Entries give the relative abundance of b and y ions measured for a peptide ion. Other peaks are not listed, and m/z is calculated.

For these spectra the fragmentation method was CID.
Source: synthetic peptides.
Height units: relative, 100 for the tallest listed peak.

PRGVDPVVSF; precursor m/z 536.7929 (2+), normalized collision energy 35
820.468 -> 100 b8
454.253 -> 66 b9(2+)
253.118 -> 60 y2
525.278 -> 55 b5
721.399 -> 51 b7
410.737 -> 47 b8(2+)
548.308 -> 38 y5
352.187 -> 12 y3
361.203 -> 11 b7(2+)
166.086 -> 10 y1
254.161 -> 7 b2
907.500 -> 6 b9
622.331 -> 2 b6
311.669 -> 2 b6(2+)
663.335 -> 1 y6
263.143 -> 1 b5(2+)
451.255 -> 1 y4
488.267 -> 1 y9(2+)
311.183 -> 1 b3
762.403 -> 1 y7
975.526 -> 1 y9

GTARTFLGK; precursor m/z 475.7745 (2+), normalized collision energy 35
747.415 -> 100 b7
804.436 -> 69 b8
204.134 -> 37 y2
634.331 -> 28 b6
317.218 -> 15 y3
447.264 -> 13 y8(2+)
396.740 -> 12 y7(2+)
792.473 -> 9 y7
565.334 -> 8 y5
147.113 -> 8 y1
386.215 -> 8 b4
464.287 -> 5 y4
721.436 -> 4 y6
487.262 -> 3 b5
159.076 -> 2 b2
361.221 -> 1 y6(2+)
374.211 -> 1 b7(2+)
283.171 -> 1 y5(2+)
244.135 -> 1 b5(2+)
230.114 -> 1 b3
893.520 -> 1 y8

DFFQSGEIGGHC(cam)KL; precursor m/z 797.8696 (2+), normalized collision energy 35
1057.510 -> 100 y10
671.329 -> 86 y6
666.822 -> 61 y12(2+)
970.477 -> 58 y9
740.356 -> 54 y13(2+)
784.413 -> 39 y7
732.322 -> 29 b13(2+)
1175.512 -> 28 b11
614.308 -> 24 y5
420.228 -> 23 y3
1185.568 -> 19 y11
924.410 -> 18 b8
410.171 -> 14 b3
625.262 -> 14 b5
913.456 -> 14 y8
811.326 -> 13 b7
593.288 -> 12 y11(2+)
557.286 -> 12 y4
1335.542 -> 11 b12
981.431 -> 11 b9
263.103 -> 11 b2
682.283 -> 9 b6
538.230 -> 9 b4
1038.453 -> 6 b10
668.275 -> 6 b12(2+)
260.197 -> 4 y2
1332.636 -> 4 y12
529.258 -> 3 y10(2+)
485.742 -> 2 y9(2+)
588.259 -> 1 b11(2+)
1463.637 -> 1 b13
457.232 -> 1 y8(2+)